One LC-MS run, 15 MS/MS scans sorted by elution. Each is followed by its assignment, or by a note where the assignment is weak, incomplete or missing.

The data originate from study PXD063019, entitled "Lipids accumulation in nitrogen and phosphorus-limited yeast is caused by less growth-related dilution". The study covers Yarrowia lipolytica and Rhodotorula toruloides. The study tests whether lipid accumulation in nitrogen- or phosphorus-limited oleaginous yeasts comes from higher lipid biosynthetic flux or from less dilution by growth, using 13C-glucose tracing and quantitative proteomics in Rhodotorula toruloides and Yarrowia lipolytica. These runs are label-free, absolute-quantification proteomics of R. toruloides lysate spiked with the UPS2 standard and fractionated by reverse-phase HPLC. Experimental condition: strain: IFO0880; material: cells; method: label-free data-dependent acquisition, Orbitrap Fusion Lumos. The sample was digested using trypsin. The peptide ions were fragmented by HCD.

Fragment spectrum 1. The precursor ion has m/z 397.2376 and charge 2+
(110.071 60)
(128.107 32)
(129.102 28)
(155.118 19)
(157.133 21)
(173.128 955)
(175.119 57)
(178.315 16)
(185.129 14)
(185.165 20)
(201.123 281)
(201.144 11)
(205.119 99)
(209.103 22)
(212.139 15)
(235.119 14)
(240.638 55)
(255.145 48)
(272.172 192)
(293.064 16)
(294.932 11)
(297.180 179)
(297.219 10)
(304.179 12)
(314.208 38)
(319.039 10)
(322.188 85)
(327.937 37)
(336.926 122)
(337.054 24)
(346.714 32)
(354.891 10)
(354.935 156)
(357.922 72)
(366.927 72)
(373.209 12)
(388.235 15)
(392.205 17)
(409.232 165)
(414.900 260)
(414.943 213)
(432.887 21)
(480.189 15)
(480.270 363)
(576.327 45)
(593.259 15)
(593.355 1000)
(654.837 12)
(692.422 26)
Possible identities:
  TVLAHPR - high
Chemical formula: C35H60N12O9
Theoretical neutral mass: 792.4606 Da
Explained intensity: 73%
Measured neutral mass: 792.461 Da
Peak assignments: H immonium = 110.071 | internal-LA-28 = 157.133 | a2 = 173.128 | y1 = 175.119 | internal-LA = 185.129 | b2 = 201.123 | internal-AH = 209.103 | internal-HP = 235.119 | y4^2 = 240.638 | y2-17 = 255.145 | y2 = 272.172 | y5^2 = 297.180 | b3 = 314.208 | internal-LAH = 322.188 | y6^2 = 346.714 | precursor-18^2 = 388.235 | y3-17 = 392.205 | y3 = 409.232 | y4 = 480.270 | y5-17 = 576.327 | y5 = 593.355 | y6 = 692.422

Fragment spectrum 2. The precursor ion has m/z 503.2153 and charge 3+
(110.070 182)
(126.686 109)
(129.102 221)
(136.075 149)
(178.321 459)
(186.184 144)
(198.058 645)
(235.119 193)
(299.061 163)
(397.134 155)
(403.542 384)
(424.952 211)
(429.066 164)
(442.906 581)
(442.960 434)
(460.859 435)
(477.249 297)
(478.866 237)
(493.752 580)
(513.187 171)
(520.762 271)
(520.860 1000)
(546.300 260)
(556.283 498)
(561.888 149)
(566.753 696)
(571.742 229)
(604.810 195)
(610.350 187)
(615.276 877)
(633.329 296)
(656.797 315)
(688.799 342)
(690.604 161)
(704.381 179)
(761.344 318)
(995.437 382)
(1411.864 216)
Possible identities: no reliable match
Measured neutral mass: 1506.624 Da

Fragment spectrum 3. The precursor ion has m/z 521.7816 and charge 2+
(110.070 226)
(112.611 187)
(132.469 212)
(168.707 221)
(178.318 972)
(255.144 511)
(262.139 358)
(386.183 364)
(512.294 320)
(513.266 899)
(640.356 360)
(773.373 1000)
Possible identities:
  LRNGAQMPR - high
Chemical formula: C42H75N17O12S
Theoretical neutral mass: 1041.5502 Da
Explained intensity: 61%
Measured neutral mass: 1041.549 Da
Peak assignments: y2-17 = 255.144 | y3-17 = 386.183 | b5 = 512.294 | precursor-17^2 = 513.266 | b6 = 640.356 | y7 = 773.373

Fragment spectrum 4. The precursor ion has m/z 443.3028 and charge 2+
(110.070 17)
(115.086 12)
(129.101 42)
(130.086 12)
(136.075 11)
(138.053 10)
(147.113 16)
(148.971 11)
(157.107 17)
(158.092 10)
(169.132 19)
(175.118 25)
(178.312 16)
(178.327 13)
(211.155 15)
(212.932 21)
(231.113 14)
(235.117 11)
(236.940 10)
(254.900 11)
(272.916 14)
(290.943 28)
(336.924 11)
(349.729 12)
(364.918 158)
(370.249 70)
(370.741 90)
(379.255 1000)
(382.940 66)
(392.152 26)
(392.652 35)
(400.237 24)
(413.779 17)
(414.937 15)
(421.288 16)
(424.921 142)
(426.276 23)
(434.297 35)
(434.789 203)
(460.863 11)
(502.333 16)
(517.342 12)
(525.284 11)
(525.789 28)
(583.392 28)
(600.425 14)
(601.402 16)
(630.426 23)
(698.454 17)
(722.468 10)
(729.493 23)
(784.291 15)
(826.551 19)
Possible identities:
  RVLTLRK - moderate
  RVITLRK - very low
Leucine and isoleucine cannot be told apart here.
Measured neutral mass: 884.591 Da
Peak assignments (top candidate): y1-18 = 129.101 | y1-17 = 130.086 | y1 = 147.113 | b6^2 = 370.249 | precursor-18^2 = 434.297 | precursor-17^2 = 434.789 | y4 = 517.342 | b5 = 583.392 | y5 = 630.426 | b6-17 = 722.468 | y6 = 729.493

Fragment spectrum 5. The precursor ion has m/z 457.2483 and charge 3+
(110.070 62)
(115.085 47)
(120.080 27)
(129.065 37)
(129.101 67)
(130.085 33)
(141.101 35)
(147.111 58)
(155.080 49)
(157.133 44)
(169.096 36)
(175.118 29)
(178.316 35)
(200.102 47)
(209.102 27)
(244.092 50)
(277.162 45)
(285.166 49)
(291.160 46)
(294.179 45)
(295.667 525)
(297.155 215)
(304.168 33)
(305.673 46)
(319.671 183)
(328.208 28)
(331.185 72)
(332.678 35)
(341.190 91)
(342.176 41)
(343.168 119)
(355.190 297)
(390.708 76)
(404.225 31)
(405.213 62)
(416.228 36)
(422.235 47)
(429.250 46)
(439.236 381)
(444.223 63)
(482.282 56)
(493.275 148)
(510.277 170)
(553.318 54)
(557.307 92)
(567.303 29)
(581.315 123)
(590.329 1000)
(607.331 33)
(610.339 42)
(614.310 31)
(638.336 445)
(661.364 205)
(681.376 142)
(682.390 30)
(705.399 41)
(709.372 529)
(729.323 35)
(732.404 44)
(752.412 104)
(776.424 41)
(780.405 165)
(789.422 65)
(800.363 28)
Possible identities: unknown
Measured neutral mass: 1368.723 Da

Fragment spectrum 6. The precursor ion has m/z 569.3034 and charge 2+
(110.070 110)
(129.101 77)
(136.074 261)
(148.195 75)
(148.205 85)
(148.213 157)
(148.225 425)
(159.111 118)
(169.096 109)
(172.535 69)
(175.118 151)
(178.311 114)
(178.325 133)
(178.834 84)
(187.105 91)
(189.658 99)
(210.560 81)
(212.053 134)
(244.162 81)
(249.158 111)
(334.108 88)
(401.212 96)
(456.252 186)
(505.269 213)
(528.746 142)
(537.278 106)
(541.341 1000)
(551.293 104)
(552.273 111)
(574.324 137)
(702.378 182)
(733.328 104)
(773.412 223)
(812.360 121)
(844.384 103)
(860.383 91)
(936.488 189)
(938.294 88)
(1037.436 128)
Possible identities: no peptide assigned
Measured neutral mass: 1136.592 Da

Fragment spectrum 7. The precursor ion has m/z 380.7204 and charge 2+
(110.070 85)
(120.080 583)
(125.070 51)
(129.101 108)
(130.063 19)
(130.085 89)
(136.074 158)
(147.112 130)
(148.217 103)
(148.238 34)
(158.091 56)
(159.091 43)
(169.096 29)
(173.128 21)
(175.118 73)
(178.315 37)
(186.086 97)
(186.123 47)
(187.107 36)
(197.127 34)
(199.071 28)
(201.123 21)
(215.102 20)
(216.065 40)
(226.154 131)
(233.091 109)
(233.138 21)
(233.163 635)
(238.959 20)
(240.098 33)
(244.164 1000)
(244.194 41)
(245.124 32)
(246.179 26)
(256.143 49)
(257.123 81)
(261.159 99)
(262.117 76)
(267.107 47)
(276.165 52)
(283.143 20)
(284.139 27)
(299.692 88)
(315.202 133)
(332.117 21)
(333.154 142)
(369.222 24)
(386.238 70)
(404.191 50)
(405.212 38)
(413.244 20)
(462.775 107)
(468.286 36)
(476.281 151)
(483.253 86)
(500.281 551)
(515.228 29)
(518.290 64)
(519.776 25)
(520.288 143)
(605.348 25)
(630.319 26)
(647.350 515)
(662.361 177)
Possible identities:
  LFNAAPK - high
Chemical formula: C36H57N9O9
Theoretical neutral mass: 759.4279 Da
Explained intensity: 67%
Measured neutral mass: 759.426 Da
Peak assignments: F immonium = 120.080 | y1-18 = 129.101 | y1-17 = 130.085 | y1 = 147.112 | internal-NA-28 = 158.091 | internal-AP = 169.096 | internal-NA = 186.086 | y2-18 = 226.154 | a2 = 233.163 | y2 = 244.164 | internal-NAA = 257.123 | b2 = 261.159 | internal-FN = 262.117 | y3 = 315.202 | internal-FNA = 333.154 | y4 = 386.238 | internal-FNAA = 404.191 | y5-17 = 483.253 | y5 = 500.281 | y6-17 = 630.319 | y6 = 647.350

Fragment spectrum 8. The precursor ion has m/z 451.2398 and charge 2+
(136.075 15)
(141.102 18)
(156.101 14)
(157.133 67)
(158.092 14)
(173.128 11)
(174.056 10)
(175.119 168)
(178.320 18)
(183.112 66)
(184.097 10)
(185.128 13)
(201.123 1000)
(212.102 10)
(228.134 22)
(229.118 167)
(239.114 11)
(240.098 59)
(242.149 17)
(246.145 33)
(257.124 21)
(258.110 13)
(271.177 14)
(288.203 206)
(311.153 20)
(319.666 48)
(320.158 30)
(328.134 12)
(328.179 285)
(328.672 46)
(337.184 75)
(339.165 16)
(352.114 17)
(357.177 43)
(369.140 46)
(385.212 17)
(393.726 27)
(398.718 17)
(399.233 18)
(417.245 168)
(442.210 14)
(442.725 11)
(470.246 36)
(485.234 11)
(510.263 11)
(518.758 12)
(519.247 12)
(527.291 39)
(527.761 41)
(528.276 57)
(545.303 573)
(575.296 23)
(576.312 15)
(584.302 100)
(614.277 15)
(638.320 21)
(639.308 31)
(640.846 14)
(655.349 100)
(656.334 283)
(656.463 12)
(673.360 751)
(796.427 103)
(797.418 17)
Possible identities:
  DLQQELR - high
Chemical formula: C37H64N12O14
Theoretical neutral mass: 900.4665 Da
Explained intensity: 81%
Measured neutral mass: 900.465 Da
Peak assignments: y1-17 = 158.092 | y1 = 175.119 | a2 = 201.123 | b2 = 229.118 | internal-QE-18 = 240.098 | internal-LQ = 242.149 | internal-QQ = 257.124 | internal-QE = 258.110 | y2-17 = 271.177 | y2 = 288.203 | y5-18^2 = 328.179 | y5-17^2 = 328.672 | y5^2 = 337.184 | b3-18 = 339.165 | b3 = 357.177 | y6-17^2 = 385.212 | y6^2 = 393.726 | y3-18 = 399.233 | y3 = 417.245 | precursor-17^2 = 442.725 | b4 = 485.234 | y4-18 = 527.291 | y4-17 = 528.276 | y4 = 545.303 | b5 = 614.277 | y5-18 = 655.349 | y5-17 = 656.334 | y5 = 673.360

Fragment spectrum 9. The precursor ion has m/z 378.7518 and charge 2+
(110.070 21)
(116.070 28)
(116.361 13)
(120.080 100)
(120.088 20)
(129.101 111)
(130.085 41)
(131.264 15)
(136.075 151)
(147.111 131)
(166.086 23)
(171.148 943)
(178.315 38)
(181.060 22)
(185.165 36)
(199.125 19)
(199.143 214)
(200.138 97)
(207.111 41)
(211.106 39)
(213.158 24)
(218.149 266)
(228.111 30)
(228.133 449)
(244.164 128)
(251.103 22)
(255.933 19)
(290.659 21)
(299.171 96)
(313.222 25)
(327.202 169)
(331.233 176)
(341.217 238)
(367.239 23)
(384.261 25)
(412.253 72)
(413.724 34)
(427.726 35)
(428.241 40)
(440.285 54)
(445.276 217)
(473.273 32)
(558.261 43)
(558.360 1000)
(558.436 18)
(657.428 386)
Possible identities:
  VVINIAK - very high
Chemical formula: C35H65N9O9
Theoretical neutral mass: 755.4905 Da
Explained intensity: 83%
Measured neutral mass: 755.489 Da
Peak assignments: y1-18 = 129.101 | y1-17 = 130.085 | y1 = 147.111 | a2 = 171.148 | internal-VI-28 = 185.165 | b2 = 199.143 | y2-18 = 200.138 | internal-VI = 213.158 | y2 = 218.149 | internal-IN = 228.133 | internal-NIA = 299.171 | y3-18 = 313.222 | internal-VIN = 327.202 | y3 = 331.233 | internal-INI = 341.217 | internal-INIA = 412.253 | internal-VINI = 440.285 | y4 = 445.276 | y5 = 558.360 | y6 = 657.428

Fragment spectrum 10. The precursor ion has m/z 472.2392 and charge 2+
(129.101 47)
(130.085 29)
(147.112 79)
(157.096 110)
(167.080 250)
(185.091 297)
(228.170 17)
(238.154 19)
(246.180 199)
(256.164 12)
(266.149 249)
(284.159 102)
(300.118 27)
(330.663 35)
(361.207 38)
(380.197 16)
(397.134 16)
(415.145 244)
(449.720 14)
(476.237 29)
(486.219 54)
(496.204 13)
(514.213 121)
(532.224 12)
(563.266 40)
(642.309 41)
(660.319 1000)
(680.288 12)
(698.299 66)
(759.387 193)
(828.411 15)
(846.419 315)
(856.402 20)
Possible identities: unidentified
Measured neutral mass: 942.464 Da

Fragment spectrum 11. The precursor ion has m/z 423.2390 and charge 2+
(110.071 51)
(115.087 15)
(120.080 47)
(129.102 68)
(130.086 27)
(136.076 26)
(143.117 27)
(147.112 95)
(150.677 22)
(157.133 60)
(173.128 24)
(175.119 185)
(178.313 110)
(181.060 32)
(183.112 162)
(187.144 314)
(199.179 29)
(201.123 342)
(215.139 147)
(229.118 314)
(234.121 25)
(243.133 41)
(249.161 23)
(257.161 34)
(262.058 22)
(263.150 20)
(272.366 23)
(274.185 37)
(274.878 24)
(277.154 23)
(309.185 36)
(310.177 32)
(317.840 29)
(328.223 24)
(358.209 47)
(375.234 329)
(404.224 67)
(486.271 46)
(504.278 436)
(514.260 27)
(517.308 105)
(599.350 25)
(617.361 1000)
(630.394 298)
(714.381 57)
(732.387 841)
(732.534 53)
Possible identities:
  LDLETVR - very high
Chemical formula: C36H64N10O13
Theoretical neutral mass: 844.4654 Da
Explained intensity: 67%
Measured neutral mass: 844.463 Da
Peak assignments: y1 = 175.119 | a2 = 201.123 | internal-LE-28 = 215.139 | b2 = 229.118 | internal-LE = 243.133 | y2-17 = 257.161 | y2 = 274.185 | y5^2 = 309.185 | y3-17 = 358.209 | y3 = 375.234 | y4-18 = 486.271 | y4 = 504.278 | y5-18 = 599.350 | y5 = 617.361 | y6-18 = 714.381 | y6 = 732.387

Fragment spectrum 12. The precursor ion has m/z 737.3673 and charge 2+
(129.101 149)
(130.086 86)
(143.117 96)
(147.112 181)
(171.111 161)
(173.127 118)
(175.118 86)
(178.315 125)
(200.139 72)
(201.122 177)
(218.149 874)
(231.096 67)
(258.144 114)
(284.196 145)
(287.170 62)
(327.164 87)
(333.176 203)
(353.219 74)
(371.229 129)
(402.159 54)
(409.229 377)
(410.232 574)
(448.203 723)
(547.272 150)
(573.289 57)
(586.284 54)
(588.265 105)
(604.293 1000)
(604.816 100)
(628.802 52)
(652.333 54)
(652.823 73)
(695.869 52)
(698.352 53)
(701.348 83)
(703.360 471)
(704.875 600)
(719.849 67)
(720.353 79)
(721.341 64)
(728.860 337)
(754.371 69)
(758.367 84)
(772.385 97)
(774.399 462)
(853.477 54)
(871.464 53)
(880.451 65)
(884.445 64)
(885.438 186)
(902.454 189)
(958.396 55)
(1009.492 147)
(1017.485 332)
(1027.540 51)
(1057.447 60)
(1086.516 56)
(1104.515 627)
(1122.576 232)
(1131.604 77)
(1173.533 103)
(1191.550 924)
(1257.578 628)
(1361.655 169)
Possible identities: unidentified
Measured neutral mass: 1472.720 Da
Seems to contain ions of: LGLSSDQAVGVDGEK [z=2] - y1 = 147.112 | b2 = 171.111 | b3 = 284.196 | y3 = 333.176 | b4 = 371.229 | y4 = 448.203 | y5 = 547.272 | b6 = 573.289 | y6 = 604.293 | b7 = 701.348 | y7 = 703.360 | b8 = 772.385 | y8 = 774.399 | y9 = 902.454 | y10 = 1017.485 | b11 = 1027.540 | y11 = 1104.515 | y12 = 1191.550 | y14 = 1361.655

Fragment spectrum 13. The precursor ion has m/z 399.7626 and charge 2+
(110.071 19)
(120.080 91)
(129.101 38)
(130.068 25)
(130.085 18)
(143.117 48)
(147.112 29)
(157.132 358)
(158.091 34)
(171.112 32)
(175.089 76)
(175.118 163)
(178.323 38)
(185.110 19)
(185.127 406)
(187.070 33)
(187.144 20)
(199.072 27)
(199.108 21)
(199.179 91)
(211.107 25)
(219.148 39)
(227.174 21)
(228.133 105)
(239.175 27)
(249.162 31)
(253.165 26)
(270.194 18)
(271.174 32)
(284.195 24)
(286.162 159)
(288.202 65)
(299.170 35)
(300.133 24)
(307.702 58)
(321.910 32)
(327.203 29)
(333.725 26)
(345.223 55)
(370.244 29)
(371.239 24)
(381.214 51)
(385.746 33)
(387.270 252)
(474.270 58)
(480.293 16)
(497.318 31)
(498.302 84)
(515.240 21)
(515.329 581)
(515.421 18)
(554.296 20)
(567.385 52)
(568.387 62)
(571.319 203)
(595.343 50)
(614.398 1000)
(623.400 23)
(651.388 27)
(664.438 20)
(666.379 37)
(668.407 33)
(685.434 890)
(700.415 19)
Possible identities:
  LAVQVLR - high
Chemical formula: C36H67N11O9
Theoretical neutral mass: 797.5123 Da
Explained intensity: 71%
Measured neutral mass: 797.511 Da
Peak assignments: internal-AV-28 = 143.117 | a2 = 157.132 | y1-17 = 158.091 | internal-AV = 171.112 | y1 = 175.118 | b2 = 185.127 | internal-VQ = 228.133 | y2-18 = 270.194 | y2-17 = 271.174 | b3 = 284.195 | y2 = 288.202 | internal-AVQ = 299.170 | y5^2 = 307.702 | internal-VQV = 327.203 | y3-17 = 370.244 | y3 = 387.270 | y4-18 = 497.318 | y4-17 = 498.302 | y4 = 515.329 | y5 = 614.398 | y6-17 = 668.407 | y6 = 685.434

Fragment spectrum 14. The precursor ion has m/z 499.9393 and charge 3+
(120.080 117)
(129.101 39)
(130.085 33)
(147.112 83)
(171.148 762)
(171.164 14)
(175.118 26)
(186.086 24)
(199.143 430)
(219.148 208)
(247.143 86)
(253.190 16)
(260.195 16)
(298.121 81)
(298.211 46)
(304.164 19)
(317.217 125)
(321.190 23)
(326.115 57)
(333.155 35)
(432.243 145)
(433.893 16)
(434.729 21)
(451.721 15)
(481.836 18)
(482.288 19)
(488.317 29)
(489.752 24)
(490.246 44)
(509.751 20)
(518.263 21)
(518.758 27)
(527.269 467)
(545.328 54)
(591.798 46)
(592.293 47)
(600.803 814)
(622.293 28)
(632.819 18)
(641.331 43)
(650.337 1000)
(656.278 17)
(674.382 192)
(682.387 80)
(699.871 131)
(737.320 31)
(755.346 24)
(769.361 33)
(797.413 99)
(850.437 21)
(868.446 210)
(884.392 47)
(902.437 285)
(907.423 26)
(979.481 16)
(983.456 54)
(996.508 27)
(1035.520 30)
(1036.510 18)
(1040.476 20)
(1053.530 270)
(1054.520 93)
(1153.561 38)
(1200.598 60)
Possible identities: not identified
Measured neutral mass: 1496.796 Da

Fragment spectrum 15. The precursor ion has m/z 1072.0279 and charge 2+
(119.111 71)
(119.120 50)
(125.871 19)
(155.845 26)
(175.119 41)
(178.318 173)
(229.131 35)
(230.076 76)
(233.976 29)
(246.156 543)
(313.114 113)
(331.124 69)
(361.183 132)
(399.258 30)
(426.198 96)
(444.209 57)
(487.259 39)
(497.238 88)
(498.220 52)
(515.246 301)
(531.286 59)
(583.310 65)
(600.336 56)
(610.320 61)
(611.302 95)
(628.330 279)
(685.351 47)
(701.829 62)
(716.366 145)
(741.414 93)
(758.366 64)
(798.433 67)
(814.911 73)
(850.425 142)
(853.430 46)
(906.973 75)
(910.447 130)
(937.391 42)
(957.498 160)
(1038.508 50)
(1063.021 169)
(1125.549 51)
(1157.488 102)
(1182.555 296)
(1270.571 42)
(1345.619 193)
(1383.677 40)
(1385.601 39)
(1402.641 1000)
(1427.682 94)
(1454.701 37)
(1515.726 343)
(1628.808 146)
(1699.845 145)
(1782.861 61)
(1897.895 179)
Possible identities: none found
Measured neutral mass: 2142.041 Da